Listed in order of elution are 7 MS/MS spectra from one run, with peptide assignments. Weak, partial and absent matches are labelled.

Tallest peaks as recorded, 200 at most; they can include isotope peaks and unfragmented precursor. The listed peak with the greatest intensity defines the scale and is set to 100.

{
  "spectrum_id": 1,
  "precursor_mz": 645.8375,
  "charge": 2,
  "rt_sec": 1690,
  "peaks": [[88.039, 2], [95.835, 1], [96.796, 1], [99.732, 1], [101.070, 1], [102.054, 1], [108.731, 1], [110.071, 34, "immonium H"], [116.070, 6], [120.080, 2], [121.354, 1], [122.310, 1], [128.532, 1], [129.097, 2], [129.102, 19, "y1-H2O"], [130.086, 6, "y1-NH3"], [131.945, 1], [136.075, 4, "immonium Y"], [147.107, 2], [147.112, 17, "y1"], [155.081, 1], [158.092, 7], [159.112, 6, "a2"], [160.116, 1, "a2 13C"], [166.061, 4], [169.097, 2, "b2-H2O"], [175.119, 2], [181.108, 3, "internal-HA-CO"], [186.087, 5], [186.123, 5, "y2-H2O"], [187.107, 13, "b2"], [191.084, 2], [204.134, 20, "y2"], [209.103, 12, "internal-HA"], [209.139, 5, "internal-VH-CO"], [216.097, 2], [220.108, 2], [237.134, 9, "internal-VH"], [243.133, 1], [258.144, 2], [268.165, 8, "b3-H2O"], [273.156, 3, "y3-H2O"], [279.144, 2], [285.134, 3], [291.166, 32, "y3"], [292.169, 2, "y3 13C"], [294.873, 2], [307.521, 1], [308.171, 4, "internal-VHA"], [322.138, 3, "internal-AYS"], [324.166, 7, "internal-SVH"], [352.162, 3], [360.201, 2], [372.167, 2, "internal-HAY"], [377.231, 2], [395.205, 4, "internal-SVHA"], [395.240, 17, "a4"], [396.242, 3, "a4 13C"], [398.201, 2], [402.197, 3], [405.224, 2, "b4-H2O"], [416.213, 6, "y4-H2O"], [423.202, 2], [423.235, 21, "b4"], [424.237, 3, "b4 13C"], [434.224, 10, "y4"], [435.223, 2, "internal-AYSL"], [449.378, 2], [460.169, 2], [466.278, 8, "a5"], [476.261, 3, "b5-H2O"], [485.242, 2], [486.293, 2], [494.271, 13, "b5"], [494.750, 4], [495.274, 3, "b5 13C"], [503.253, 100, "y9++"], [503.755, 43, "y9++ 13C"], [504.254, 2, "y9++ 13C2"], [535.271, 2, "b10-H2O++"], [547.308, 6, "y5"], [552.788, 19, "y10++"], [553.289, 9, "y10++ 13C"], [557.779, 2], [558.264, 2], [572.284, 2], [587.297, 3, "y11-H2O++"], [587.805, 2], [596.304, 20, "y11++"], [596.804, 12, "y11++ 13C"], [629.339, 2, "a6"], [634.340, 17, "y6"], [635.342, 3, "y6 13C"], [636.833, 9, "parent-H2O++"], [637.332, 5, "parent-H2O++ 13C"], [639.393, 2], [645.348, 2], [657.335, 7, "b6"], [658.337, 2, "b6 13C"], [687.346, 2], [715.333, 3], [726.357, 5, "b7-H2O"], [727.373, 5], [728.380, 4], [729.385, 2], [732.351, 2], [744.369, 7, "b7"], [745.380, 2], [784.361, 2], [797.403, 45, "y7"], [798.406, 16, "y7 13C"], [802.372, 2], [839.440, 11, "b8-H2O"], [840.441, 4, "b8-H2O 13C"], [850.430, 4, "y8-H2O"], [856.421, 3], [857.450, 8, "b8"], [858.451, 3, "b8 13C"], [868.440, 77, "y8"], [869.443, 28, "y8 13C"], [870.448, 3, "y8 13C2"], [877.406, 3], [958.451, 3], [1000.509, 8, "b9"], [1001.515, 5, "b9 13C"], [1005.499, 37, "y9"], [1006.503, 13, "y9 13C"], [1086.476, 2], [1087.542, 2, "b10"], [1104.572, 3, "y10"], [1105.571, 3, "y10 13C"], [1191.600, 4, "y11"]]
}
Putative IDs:
1. VSVHAYSLE[+14.0157]SGK (confidence 0.90)
Modifications: methylation on E9; Molecular formula: C57H91N15O19; Bond coverage: 11 of 11; Neutral mass: 1289.660 Da

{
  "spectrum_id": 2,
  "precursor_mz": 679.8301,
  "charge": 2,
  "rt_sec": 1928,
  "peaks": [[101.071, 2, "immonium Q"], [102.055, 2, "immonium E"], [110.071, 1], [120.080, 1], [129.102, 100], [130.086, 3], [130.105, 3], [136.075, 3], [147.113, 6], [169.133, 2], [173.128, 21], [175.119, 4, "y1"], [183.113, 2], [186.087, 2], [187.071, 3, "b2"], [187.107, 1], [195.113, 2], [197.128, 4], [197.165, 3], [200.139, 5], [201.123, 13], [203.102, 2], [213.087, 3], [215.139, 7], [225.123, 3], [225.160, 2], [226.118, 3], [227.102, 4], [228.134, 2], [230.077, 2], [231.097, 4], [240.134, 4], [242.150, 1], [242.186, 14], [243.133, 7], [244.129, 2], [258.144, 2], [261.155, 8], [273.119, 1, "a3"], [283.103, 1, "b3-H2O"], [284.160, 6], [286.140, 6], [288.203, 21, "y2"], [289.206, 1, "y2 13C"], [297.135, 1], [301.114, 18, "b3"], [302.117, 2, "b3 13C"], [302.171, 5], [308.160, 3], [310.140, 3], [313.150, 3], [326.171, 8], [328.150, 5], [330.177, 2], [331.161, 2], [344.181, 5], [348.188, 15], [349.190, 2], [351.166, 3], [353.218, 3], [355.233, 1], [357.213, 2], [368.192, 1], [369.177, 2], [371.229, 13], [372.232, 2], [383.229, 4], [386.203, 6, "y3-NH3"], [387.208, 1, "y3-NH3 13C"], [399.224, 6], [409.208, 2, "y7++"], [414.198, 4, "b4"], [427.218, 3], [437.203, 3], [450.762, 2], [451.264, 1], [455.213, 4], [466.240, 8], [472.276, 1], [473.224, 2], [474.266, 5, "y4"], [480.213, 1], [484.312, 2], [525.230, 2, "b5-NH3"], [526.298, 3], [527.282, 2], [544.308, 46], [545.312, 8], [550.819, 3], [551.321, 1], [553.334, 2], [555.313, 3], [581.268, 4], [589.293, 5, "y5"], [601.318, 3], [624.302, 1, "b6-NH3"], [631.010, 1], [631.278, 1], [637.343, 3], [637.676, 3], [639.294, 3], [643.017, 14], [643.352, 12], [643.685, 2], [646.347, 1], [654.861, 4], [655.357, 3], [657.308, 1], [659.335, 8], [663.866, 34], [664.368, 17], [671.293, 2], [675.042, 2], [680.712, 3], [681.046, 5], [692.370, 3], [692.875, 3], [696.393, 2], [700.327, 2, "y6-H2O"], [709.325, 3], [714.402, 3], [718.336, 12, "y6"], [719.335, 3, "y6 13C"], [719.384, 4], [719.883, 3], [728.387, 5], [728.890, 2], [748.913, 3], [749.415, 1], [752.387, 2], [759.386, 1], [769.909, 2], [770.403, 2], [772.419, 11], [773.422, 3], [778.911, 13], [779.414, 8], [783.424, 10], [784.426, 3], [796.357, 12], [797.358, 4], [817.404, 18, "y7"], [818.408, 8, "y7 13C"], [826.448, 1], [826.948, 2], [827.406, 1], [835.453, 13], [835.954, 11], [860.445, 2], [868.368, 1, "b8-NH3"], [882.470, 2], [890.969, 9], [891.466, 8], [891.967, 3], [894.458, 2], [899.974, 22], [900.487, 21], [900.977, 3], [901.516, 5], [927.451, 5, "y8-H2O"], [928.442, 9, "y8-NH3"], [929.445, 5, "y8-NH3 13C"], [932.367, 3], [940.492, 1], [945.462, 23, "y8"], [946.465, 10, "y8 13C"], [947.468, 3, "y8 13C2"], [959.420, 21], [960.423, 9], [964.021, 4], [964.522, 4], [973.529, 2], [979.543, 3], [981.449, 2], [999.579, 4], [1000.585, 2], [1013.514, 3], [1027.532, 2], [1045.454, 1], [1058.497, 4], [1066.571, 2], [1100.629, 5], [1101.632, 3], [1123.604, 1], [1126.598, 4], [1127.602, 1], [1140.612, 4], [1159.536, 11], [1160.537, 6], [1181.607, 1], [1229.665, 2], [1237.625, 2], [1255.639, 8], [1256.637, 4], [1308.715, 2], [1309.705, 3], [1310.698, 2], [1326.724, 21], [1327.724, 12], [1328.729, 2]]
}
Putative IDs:
1. AN[+0.9840]NIQVEDADIR (confidence 0.95)
Modifications: deamidation on N2; Molecular formula: C55H91N17O23; Bond coverage: 9 of 11; Neutral mass: 1357.646 Da

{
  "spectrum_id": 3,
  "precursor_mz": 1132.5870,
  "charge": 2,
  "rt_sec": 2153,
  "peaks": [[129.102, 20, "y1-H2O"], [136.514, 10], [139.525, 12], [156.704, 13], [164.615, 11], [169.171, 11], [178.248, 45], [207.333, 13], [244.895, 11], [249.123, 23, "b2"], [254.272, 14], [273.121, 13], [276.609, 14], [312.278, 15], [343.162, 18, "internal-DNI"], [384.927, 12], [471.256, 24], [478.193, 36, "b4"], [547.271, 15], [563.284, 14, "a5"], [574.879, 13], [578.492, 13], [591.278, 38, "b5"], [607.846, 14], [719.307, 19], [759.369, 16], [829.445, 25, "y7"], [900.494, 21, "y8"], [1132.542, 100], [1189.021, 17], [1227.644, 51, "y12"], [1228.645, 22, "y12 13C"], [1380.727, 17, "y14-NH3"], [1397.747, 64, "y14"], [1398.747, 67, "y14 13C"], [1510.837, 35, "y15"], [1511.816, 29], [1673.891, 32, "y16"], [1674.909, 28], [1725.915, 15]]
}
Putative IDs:
1. TFDNIYIGINGGVATKTTGH[+57.0215]K (confidence 0.20)
2. TFDNIYIGINGGVATK[+57.0215]TTGHK (confidence 0.20)
Positional isomers that this scan does not fully resolve.
Neutral mass: 2263.159 Da

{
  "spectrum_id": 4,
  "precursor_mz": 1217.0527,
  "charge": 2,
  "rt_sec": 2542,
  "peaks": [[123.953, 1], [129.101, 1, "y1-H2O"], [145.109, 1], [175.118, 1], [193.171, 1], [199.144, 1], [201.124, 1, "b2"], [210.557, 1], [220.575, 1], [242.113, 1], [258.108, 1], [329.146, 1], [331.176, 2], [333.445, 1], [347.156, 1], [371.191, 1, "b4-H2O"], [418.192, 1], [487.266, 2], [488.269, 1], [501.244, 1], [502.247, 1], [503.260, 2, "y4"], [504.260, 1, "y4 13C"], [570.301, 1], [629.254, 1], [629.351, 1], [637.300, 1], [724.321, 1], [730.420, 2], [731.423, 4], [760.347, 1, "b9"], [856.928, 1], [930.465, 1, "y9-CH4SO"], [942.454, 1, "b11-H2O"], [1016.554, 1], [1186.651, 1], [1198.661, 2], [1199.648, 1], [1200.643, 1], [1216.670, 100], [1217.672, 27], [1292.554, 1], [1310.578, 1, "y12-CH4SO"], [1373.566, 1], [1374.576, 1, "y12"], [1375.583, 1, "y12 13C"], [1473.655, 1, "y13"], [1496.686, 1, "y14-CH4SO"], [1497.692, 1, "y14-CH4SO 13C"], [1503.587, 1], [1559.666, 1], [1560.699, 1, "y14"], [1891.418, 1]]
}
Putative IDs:
1. ISSTAADGGLSVGC[+57.0215]YAATTM[+15.9949]P[+15.9949]GWK (confidence 0.20)
2. ISSTAADGGLSVGC[+57.0215]YAATTM[+15.9949]PGW[+15.9949]K (confidence 0.15)
Positional isomers that this scan does not fully resolve.
Neutral mass: 2432.091 Da

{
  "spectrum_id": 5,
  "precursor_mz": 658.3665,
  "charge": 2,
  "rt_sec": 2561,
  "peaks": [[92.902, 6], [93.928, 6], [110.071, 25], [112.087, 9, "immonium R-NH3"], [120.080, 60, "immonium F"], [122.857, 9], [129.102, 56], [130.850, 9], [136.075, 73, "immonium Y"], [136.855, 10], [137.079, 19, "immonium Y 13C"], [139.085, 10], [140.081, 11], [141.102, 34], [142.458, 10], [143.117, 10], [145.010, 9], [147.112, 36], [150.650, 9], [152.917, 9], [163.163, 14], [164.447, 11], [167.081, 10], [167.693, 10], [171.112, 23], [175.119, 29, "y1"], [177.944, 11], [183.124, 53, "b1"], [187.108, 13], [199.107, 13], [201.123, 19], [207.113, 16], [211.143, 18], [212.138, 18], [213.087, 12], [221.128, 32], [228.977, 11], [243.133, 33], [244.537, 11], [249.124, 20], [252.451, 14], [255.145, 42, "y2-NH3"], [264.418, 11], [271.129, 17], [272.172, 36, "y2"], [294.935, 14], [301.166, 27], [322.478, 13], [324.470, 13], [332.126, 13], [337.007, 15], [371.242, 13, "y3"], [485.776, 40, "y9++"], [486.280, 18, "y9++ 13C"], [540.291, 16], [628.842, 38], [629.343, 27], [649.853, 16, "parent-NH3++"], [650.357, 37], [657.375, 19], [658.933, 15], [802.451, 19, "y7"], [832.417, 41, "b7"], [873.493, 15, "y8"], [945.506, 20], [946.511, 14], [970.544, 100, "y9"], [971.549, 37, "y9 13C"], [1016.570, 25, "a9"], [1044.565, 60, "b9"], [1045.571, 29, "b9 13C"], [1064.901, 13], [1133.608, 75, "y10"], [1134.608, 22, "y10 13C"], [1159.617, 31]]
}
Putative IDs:
1. [+26.0157]-RYPAFGNLVPR (confidence 0.85)
Modifications: an acetaldehyde adduct on the N-terminus; Bond coverage: 8 of 10; Organism: Prevotella intermedia; Neutral mass: 1314.718 Da

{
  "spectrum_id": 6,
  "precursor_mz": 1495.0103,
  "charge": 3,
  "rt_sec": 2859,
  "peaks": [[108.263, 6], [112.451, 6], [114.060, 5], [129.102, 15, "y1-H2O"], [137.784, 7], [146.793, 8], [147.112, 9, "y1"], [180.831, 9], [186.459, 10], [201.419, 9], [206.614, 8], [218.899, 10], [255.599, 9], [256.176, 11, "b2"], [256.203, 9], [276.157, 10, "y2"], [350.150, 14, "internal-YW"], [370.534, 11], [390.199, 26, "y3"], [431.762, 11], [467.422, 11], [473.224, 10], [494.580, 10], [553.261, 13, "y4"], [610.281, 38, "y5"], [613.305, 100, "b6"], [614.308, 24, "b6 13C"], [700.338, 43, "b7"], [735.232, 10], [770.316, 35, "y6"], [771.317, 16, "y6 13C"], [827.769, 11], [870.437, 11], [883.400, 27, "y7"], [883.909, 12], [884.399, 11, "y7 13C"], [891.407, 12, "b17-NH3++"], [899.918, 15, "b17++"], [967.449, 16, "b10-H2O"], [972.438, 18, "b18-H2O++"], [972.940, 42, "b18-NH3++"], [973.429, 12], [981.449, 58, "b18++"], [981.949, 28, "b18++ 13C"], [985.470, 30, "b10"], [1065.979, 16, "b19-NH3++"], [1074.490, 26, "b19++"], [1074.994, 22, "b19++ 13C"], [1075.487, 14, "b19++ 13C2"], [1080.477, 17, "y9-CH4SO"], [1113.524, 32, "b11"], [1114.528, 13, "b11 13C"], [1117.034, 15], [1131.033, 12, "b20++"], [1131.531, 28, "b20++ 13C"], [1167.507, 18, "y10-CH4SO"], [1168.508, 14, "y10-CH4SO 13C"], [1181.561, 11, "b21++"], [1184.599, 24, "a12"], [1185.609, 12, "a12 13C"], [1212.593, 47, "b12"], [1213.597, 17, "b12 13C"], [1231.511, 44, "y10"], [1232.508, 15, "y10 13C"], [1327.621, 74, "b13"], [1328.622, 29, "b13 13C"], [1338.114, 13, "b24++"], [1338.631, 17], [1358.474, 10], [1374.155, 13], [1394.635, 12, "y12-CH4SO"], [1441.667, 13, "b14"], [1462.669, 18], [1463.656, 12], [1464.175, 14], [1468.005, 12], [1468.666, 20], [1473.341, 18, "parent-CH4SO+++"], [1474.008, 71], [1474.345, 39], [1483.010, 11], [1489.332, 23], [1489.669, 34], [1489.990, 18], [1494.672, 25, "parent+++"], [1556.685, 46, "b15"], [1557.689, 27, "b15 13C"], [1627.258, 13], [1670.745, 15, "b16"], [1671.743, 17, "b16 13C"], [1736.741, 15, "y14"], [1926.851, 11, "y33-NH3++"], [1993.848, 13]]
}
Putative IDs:
1. RVGANDSPTSQVDNDNKYWITQGQAMFNLSNM[+15.9949]LC[+57.0215]GYNEK at M+1 (confidence 0.95)
Modifications: oxidation on M32 and carbamidomethylation on C34; Molecular formula: C189H289N55O66S3; Bond coverage: 25 of 38; Organism: Prevotella intermedia; Neutral mass: 4482.009 Da (M+1 peak)

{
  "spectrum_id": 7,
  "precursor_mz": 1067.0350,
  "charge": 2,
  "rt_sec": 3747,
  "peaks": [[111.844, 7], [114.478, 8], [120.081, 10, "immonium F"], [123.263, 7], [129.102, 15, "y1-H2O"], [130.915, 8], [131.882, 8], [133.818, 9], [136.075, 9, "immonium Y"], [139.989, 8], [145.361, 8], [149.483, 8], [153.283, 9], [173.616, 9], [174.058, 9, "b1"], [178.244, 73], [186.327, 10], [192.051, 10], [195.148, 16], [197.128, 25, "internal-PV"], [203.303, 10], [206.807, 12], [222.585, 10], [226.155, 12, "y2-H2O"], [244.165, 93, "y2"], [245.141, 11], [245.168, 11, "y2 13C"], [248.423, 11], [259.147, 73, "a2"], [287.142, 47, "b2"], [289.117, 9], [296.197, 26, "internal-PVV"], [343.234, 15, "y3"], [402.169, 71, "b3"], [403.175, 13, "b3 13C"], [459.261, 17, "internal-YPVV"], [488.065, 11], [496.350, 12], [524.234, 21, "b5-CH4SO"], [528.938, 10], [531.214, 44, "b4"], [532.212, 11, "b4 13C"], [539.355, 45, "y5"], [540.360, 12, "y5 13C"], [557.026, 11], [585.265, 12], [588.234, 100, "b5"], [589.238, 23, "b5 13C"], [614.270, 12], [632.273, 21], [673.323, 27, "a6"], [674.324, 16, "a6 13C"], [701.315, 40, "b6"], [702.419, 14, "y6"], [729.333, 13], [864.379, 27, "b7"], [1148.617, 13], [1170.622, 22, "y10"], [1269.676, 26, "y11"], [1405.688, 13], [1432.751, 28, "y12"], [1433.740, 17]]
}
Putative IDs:
1. [+26.0157]-M[+15.9949]LDEGIYVTGFYYPVVPK (confidence 0.90)
Modifications: an acetaldehyde adduct on the N-terminus and oxidation on M1; Bond coverage: 12 of 17; Organism: Prevotella intermedia; Neutral mass: 2132.055 Da

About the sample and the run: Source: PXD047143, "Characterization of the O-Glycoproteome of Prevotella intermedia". Organism: Prevotella intermedia ATCC 25611 = DSM 20706. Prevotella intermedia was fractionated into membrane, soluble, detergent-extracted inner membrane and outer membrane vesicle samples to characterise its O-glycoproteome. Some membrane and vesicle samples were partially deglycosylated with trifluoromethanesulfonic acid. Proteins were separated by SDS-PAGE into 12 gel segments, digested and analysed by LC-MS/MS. Conditions of this sample: strain: ATCC 25611. Protease used: trypsin. The instrument in this experiment was Orbitrap Fusion Lumos.